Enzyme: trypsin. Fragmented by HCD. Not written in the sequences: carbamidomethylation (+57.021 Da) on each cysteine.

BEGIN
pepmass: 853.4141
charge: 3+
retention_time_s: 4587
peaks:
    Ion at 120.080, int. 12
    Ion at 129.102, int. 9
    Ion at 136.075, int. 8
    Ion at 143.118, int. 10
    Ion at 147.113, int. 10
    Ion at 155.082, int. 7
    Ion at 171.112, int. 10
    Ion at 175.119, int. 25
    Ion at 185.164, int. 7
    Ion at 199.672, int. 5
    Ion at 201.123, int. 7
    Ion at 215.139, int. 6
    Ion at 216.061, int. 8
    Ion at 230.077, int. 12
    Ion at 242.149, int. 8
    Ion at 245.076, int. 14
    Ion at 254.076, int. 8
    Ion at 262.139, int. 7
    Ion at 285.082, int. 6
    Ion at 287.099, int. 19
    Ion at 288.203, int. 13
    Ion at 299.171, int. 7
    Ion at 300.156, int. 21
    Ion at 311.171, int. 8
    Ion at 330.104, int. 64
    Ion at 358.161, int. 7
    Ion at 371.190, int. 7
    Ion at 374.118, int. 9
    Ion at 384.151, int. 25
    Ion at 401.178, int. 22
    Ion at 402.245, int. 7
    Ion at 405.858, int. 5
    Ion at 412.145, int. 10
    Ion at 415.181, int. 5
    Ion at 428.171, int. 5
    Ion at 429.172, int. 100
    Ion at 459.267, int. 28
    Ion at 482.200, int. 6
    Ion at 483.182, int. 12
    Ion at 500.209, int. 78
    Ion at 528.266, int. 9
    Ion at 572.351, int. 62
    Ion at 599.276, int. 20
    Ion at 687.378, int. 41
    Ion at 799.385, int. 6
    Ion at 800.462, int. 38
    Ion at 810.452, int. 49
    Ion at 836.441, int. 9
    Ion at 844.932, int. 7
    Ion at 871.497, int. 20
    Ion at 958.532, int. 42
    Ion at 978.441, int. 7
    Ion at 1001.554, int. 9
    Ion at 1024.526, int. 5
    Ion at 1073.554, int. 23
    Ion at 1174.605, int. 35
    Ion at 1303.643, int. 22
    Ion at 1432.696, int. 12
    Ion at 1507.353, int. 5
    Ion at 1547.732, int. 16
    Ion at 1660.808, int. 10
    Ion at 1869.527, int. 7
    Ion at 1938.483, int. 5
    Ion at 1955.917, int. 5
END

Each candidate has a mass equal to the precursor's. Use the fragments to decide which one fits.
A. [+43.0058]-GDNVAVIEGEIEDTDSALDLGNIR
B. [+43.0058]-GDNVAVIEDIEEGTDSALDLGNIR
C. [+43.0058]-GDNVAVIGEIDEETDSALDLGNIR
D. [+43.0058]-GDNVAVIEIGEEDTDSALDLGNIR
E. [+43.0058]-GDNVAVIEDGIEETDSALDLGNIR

The peptide is [+43.0058]-GDNVAVIGEIDEETDSALDLGNIR (C). Matched b and y ions stand at 17 for A, 16 for B, 20 for C, 17 for D and 18 for E.

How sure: very high, 99%
Fragment matches: 175.119 (y1); 288.203 (y2); 402.245 (y3); 459.267 (y4); 572.351 (y5); 687.378 (y6); 800.462 (y7); 871.497 (y8); 958.532 (y9); 1073.554 (y10); 1174.605 (y11); 1303.643 (y12); 1432.696 (y13); 1547.732 (y14); 1660.808 (y15); 216.061 (b2); 330.104 (b3); 429.172 (b4); 500.209 (b5); 599.276 (b6); 412.145 (b4-NH3); 482.200 (b5-H2O); 483.182 (b5-NH3); 401.178 (a4); 143.118 (internal VA-CO); 171.112 (internal VA); 230.077 (internal DN); 245.076 (internal DE); 300.156 (internal IGE); 358.161 (internal EID); 374.118 (internal DEE); 415.181 (internal GEID)